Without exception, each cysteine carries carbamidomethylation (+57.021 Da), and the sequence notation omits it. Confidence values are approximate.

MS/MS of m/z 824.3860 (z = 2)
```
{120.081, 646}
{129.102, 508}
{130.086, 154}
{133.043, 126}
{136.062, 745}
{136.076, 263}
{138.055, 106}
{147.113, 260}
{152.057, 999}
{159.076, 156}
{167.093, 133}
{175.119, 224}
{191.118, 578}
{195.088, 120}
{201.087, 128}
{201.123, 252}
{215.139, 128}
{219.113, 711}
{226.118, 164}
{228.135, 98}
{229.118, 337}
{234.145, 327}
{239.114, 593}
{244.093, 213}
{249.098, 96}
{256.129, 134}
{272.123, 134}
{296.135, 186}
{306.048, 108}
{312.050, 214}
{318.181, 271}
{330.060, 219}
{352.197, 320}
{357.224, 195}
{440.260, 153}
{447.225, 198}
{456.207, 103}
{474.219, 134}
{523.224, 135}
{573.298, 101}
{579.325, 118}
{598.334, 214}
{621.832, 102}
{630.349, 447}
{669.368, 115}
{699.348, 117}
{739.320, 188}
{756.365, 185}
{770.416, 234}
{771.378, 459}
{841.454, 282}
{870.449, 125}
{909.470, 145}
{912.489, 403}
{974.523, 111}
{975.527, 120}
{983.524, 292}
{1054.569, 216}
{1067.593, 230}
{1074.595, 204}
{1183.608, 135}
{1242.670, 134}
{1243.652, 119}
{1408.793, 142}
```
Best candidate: SASCPHVTLQFADSK (confidence 40%) or another sequence or form (confidence 60%)
Measured neutral mass: 1646.757 Da
Assignments:
```
{120.081, 646} (immonium F)
{129.102, 508} (y1-H2O)
{130.086, 154} (y1-NH3)
{133.043, 126} (immonium C(cam))
{136.062, 745} (n/a)
{136.076, 263} (n/a)
{138.055, 106} (n/a)
{147.113, 260} (y1)
{152.057, 999} (n/a)
{159.076, 156} (b2)
{167.093, 133} (n/a)
{175.119, 224} (n/a)
{191.118, 578} (n/a)
{195.088, 120} (n/a)
{201.087, 128} (n/a)
{201.123, 252} (n/a)
{215.139, 128} (n/a)
{219.113, 711} (n/a)
{226.118, 164} (n/a)
{228.135, 98} (n/a)
{229.118, 337} (n/a)
{234.145, 327} (y2)
{239.114, 593} (n/a)
{244.093, 213} (n/a)
{249.098, 96} (n/a)
{256.129, 134} (n/a)
{272.123, 134} (n/a)
{296.135, 186} (n/a)
{306.048, 108} (n/a)
{312.050, 214} (n/a)
{318.181, 271} (n/a)
{330.060, 219} (n/a)
{352.197, 320} (n/a)
{357.224, 195} (n/a)
{440.260, 153} (n/a)
{447.225, 198} (n/a)
{456.207, 103} (n/a)
{474.219, 134} (n/a)
{523.224, 135} (n/a)
{573.298, 101} (y10++)
{579.325, 118} (n/a)
{598.334, 214} (n/a)
{621.832, 102} (y11++)
{630.349, 447} (n/a)
{669.368, 115} (n/a)
{699.348, 117} (n/a)
{739.320, 188} (b7)
{756.365, 185} (n/a)
{770.416, 234} (n/a)
{771.378, 459} (n/a)
{841.454, 282} (n/a)
{870.449, 125} (n/a)
{909.470, 145} (y8)
{912.489, 403} (n/a)
{974.523, 111} (n/a)
{975.527, 120} (n/a)
{983.524, 292} (n/a)
{1054.569, 216} (n/a)
{1067.593, 230} (n/a)
{1074.595, 204} (n/a)
{1183.608, 135} (n/a)
{1242.670, 134} (n/a)
{1243.652, 119} (n/a)
{1408.793, 142} (n/a)
```

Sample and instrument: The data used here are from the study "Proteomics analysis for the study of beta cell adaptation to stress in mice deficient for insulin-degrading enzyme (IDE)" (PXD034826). The material is from Mus musculus. Sample conditions: strain: NOD; material: pancreatic islets. The peptides result from digestion with trypsin. The mass spectrometer used for acquisition was timsTOF. Note that fragments of known charge are reported as if singly charged.